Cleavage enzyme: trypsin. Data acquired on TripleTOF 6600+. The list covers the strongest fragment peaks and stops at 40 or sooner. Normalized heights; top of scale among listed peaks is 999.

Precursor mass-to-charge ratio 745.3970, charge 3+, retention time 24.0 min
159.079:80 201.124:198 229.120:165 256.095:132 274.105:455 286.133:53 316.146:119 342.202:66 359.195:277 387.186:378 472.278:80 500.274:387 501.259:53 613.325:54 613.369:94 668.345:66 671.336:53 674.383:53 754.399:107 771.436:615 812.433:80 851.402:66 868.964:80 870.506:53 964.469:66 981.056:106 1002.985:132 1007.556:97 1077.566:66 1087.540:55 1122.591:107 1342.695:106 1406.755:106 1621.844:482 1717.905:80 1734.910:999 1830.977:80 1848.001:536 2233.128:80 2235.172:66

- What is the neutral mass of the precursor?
  2233.169 Da [(m/z − 1.00728) × 3].

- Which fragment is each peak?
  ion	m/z
b2	159.079
int. DI-CO	201.124
int. DI	229.120
b3-H2O	256.095
b3	274.105
int. DII	342.202
a4	359.195
b4	387.186
a5	472.278
b5	500.274
y12²⁺	668.345
y6	674.383
y14²⁺	754.399
y7	771.436
y8	870.506
y18²⁺	981.056
y9	1007.556
y10	1122.591
y13	1406.755
y15	1621.844
y16-NH3	1717.905
y16	1734.910
y17-NH3	1830.977
y17	1848.001

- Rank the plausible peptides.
  ASDIIINTANVDHVPSAEVLR (almost certain)

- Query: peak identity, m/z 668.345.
  m/z 668.345: y12²⁺, the last 12 residues (NVDHVPSAEVLR), charge 2+.

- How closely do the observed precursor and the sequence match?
  The expected m/z is 745.3974, making the error -0.5 ppm.

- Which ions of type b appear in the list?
  b2, b3, b4 and b5.